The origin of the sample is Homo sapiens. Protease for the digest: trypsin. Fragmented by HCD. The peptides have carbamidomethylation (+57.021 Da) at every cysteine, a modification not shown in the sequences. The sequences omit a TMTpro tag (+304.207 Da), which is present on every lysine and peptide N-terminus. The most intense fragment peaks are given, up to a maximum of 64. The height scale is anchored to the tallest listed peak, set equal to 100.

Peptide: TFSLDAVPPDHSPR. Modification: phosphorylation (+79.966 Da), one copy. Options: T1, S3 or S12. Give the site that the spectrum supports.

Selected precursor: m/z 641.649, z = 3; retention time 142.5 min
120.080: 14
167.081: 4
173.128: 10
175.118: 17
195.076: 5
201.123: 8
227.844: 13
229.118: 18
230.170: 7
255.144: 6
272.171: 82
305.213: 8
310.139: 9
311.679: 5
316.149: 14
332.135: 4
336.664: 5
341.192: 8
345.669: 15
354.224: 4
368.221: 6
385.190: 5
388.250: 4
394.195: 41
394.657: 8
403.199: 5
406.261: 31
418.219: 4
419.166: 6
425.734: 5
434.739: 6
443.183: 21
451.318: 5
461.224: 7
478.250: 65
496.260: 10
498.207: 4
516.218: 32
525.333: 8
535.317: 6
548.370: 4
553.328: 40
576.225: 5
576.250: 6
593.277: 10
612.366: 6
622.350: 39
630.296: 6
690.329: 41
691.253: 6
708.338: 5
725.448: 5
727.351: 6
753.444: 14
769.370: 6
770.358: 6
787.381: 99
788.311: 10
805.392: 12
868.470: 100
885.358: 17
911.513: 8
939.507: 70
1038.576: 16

The site of modification is S12; the peptide is TFSLDAVPPDHS(ph)PR. Modification at S12 explains y7 2+ at 443.183, b5 at 868.470 and b6 at 939.507; modification at S3 does not. S12, not T1, is consistent with b2 at 553.328, b5 at 868.470 and b6 at 939.507.

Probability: 99%
Marked peaks: 175.118 [y1]; 272.171 [y2]; 576.225 [y4]; 691.253 [y5]; 788.311 [y6]; 394.657 [y6 2+]; 885.358 [y7]; 443.183 [y7 2+]; 406.261 [b1]; 553.328 [b2]; 753.444 [b4]; 868.470 [b5]; 939.507 [b6]; 1038.576 [b7]; 255.144 [y2-NH3]; 341.192 [y3-H3PO4]; 478.250 [y4-H3PO4]; 593.277 [y5-H3PO4]; 690.329 [y6-H3PO4]; 345.669 [y6-H3PO4 2+]; 787.381 [y7-H3PO4]; 394.195 [y7-H3PO4 2+]; 535.317 [b2-H2O]; 622.350 [b3-H2O]; 525.333 [a2]; 612.366 [a3]; 725.448 [a4]; 911.513 [a6]; 173.128 [internal SL-CO]; 201.123 [internal SL]; 229.118 [internal LD]; 310.139 [internal PPD]; 316.149 [internal SLD]; 120.080 [immonium F]; 305.213 [cleaved tag]